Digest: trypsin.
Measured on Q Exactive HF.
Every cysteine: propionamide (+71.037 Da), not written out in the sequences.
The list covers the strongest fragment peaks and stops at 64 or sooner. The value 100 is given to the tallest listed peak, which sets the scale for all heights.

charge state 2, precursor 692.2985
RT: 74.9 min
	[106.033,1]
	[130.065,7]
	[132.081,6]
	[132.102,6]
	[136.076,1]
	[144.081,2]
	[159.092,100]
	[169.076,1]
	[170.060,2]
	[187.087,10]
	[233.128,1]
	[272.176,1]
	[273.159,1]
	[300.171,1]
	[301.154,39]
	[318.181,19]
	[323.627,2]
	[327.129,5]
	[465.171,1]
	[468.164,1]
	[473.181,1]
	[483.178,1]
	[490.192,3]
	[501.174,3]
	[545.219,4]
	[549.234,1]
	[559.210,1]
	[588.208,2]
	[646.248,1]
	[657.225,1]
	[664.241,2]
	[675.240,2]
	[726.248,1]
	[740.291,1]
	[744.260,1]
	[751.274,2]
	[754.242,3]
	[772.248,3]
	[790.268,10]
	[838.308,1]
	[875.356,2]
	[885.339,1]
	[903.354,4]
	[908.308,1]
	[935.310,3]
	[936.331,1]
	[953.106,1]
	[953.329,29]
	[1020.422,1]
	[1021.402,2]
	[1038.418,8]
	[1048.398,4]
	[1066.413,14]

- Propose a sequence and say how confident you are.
  1. YPGGDCSSDIWL [firm]

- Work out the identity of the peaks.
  [(132.102, "y1+"), (136.076, "Y immonium"), (159.092, "W immonium"), (233.128, "a2+"), (300.171, "y2-H2O+"), (318.181, "y2+"), (327.129, "internal PGGD"), (490.192, "b5+"), (501.174, "internal PGGDC"), (588.208, "internal PGGDCS"), (664.241, "b6+"), (751.274, "b7+"), (838.308, "b8+"), (935.310, "b9-H2O+"), (953.329, "b9+"), (1038.418, "a10+"), (1048.398, "b10-H2O+"), (1066.413, "b10+")]

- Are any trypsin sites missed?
  None.

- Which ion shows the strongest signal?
  m/z 159.092 = W immonium; the immonium ion of tryptophan.

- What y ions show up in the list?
  y1 and y2.

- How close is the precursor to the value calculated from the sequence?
  Against the calculated m/z of 692.2979, the error is +0.9 ppm.